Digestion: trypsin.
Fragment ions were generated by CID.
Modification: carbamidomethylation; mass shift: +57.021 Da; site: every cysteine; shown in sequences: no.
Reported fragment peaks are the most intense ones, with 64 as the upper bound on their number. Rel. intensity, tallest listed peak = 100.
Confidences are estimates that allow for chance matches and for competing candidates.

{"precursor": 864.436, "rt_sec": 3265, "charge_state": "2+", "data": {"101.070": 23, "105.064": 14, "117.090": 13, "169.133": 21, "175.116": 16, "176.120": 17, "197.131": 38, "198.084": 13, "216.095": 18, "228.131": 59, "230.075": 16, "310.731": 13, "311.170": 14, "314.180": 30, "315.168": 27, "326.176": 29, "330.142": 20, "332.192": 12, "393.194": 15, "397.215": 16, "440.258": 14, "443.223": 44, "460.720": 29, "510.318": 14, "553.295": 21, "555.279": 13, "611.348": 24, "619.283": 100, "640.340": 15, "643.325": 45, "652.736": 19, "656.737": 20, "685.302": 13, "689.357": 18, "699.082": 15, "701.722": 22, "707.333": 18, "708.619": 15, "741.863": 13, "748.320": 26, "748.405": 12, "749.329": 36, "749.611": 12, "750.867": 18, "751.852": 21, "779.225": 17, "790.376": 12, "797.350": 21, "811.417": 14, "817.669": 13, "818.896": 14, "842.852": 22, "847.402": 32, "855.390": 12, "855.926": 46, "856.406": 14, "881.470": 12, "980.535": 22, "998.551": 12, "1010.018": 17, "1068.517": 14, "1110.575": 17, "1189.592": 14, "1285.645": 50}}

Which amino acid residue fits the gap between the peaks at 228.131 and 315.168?
A gap of 87.037 fits serine (S), residue mass 87.032.

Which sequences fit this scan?
INSQPVELVEPEM(ox)AR (near certain, 99%)

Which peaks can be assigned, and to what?
immonium Q 101.070
y1 175.116
b2 228.131
b3 315.168
int NSQ 330.142
y3 393.194
b4 443.223
y5 619.283
y11²⁺ 643.325
y13-H2O²⁺ 741.863
y6 748.320
y13²⁺ 750.867
y7 847.402
parent-NH3²⁺ 855.926
b8 881.470
b9 980.535
b11-NH3 1189.592
y11 1285.645

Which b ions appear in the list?
b2, b3, b4, b8 and b9.

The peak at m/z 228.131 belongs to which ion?
The identity of the m/z 228.131 peak is b2: the first 2 residues (IN), charge 1+.

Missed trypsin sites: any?
The peptide contains none.

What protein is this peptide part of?
Small ribosomal subunit protein uS9 (rps9P, I3R8A3), residues 27 to 41.